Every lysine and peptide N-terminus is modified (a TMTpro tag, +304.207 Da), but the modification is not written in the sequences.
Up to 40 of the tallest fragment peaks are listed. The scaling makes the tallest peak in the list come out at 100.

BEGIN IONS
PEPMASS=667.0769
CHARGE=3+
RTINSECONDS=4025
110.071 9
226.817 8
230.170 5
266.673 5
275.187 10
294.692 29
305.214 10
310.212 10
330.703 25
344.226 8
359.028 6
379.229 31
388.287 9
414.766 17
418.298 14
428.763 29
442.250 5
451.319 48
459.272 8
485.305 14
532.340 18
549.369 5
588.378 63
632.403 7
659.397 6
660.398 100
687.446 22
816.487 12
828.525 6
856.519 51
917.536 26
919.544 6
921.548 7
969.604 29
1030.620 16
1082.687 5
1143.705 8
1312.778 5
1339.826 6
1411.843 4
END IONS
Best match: LNQPVIITEVHK - very high
Modifications: only the fixed ones; Monoisotopic mass: 1998.2123 Da; Precursor error: -1.7 ppm; Explained intensity: 73%; Backbone bonds with an ion: 10 of 11; Protein match: Uncharacterized protein (Bd2496, Q6MKB0); Protein positions: 190-201; Precursor neutral mass: 1998.209 Da; Order not shown by the fragments: P4-V5
Assigned peaks:
* 451.319 = y1
* 588.378 = y2
* 294.692 = y2 2+
* 687.446 = y3
* 344.226 = y3 2+
* 816.487 = y4
* 917.536 = y5
* 459.272 = y5 2+
* 1030.620 = y6
* 1143.705 = y7
* 1339.826 = y9
* 418.298 = b1
* 532.340 = b2
* 660.398 = b3
* 856.519 = b5
* 969.604 = b6
* 1082.687 = b7
* 1312.778 = b9
* 1411.843 = b10
* 632.403 = a3
* 828.525 = a5
* 310.212 = internal PVI
* 110.071 = imm H
* 305.214 = tag ion

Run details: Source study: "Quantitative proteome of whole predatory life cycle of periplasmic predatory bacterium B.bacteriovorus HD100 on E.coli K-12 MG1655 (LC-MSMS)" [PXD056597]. Sample from Bdellovibrio bacteriovorus HD100. Sample conditions: strain: HD100 and K-12 MG1655; material: cell pellet; genotype: wild type; medium: Ca/HEPES buffer. enzyme=trypsin. Run on Orbitrap Fusion Lumos.